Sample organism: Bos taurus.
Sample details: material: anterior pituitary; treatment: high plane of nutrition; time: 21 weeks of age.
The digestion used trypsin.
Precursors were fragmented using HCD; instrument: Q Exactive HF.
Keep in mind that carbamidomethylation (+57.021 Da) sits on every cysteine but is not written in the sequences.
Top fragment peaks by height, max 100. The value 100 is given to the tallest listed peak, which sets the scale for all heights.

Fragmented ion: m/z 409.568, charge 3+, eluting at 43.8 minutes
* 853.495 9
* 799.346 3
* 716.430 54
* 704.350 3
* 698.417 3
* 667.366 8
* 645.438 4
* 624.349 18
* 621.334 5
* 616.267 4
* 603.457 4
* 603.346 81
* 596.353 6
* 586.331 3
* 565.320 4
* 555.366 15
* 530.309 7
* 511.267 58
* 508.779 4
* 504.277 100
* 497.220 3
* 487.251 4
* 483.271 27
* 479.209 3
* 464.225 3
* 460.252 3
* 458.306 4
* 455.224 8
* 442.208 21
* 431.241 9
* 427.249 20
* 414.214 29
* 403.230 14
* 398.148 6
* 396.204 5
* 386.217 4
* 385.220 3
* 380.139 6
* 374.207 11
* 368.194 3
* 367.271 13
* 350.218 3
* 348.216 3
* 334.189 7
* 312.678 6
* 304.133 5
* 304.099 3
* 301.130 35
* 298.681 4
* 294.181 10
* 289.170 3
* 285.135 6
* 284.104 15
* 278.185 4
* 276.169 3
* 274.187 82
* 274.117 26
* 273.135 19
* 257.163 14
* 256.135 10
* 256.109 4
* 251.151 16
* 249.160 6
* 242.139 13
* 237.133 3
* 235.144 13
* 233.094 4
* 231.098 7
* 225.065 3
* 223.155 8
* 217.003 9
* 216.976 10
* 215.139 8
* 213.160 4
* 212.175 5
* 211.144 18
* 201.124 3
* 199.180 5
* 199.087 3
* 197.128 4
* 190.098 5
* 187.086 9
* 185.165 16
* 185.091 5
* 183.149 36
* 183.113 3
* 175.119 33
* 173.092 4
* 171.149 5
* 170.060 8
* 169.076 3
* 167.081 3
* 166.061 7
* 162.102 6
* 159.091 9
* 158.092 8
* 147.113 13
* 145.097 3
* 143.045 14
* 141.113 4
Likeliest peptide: PLYHLVTEVR (99%)
Mods: none; Monoisotopic mass: 1225.6819 Da; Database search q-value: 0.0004; Measured neutral mass: 1225.682 Da
What each peak is: y1-NH3+ at 158.092, y1+ at 175.119, int. VT-H2O at 183.113, a2+ at 183.149, int. LV-CO at 185.165, int. VT at 201.124, b2+ at 211.144, int. LV at 213.160, int. HL-CO at 223.155, int. TE at 231.098, int. HL at 251.151, b4++ at 256.135, y2-NH3+ at 257.163, int. YH-CO at 273.135, y2+ at 274.187, int. YH at 301.130, b5++ at 312.678, int. HLV at 350.218, b3+ at 374.207, y3-H2O+ at 385.220, y3+ at 403.230, int. LYH at 414.214, y7++ at 427.249, a4+ at 483.271, y4-NH3+ at 487.251, y4+ at 504.277, y8++ at 508.779, b4+ at 511.267, y9++ at 565.320, a5+ at 596.353, y5+ at 603.346, b5+ at 624.349, y6-H2O+ at 698.417, y6+ at 716.430, y7+ at 853.495